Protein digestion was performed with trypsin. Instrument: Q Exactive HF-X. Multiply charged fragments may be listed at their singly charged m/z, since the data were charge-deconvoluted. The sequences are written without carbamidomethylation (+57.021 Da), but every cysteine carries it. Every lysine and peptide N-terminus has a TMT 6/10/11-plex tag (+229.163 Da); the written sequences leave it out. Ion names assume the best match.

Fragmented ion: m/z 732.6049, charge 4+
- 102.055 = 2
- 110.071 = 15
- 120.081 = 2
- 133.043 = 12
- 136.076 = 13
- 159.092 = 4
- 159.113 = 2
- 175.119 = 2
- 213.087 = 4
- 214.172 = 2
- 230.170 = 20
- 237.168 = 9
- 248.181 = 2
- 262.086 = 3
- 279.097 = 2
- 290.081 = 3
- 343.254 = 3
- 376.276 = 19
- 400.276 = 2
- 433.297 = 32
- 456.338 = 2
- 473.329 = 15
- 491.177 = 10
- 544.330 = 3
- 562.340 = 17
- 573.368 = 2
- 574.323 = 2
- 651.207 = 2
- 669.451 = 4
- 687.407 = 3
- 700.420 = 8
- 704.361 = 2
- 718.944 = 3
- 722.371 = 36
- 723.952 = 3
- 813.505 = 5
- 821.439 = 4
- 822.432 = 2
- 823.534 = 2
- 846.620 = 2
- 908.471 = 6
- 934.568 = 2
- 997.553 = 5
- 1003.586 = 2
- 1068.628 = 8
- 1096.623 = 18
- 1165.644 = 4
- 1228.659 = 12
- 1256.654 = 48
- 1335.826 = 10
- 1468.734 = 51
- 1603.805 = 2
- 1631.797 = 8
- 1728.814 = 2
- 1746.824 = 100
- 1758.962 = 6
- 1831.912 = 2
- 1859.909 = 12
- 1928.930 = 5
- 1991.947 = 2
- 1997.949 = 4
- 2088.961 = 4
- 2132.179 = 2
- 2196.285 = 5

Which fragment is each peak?
376.276  y1 +K
433.297  y2 +G
562.340  y3 +E
722.371  y4 +C
821.439  y5 +V
908.471  y6 +S
997.553  b4
1096.623  b5 +V
1256.654  b6 +C
1468.734  b8 +PD
1631.797  b9 +Y
1746.824  b10 +D
1859.909  b11 +L
544.330  y3-H2O
704.361  y4-H2O
1728.814  b10-H2O
2088.961  b13-H2O
1068.628  a5
1228.659  a6
1603.805  a9
1831.912  a11
213.087  int. PD
262.086  int. CE-CO
279.097  int. DY
290.081  int. CE
491.177  int. PDYD
102.055  immonium E
133.043  immonium C(cam)
136.076  immonium Y
230.170  whole tag

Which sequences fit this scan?
1) YKCSVCPDYDLCSVCEGK (confidence 0.99)

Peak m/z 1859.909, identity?
m/z 1859.909 represents b11, namely the first 11 residues (YKCSVCPDYDL), charge 1+.